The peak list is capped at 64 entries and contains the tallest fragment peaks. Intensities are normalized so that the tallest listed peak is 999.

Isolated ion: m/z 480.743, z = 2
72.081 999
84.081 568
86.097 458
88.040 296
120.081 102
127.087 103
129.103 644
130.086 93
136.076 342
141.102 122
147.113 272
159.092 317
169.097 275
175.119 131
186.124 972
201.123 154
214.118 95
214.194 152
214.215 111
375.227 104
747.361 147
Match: NVEGWVEK
Match probability: 90%
Molecular formula: C43H65N11O14; Monoisotopic mass: 959.4712 Da; Matched intensity: 65%; Bonds covered: 3 of 7; Residues whose order the peaks leave open: N1-V2, E3-W5, V6-E7
Matched peaks:
72.081 999 immonium V
84.081 568 immonium K-NH3
86.097 458 ?
88.040 296 ?
120.081 102 ?
127.087 103 ?
129.103 644 y1-H2O
130.086 93 y1-NH3
136.076 342 ?
141.102 122 ?
147.113 272 y1
159.092 317 immonium W
169.097 275 ?
175.119 131 ?
186.124 972 a2
201.123 154 ?
214.118 95 b2
214.194 152 ?
214.215 111 ?
375.227 104 y3
747.361 147 y6

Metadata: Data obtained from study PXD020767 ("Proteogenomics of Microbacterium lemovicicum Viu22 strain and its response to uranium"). The sample was obtained from Microbacterium sp. LEw-1055. Recorded for this sample: strain: Viu22. Cleaved with trypsin. Instrument used: Q Exactive HF.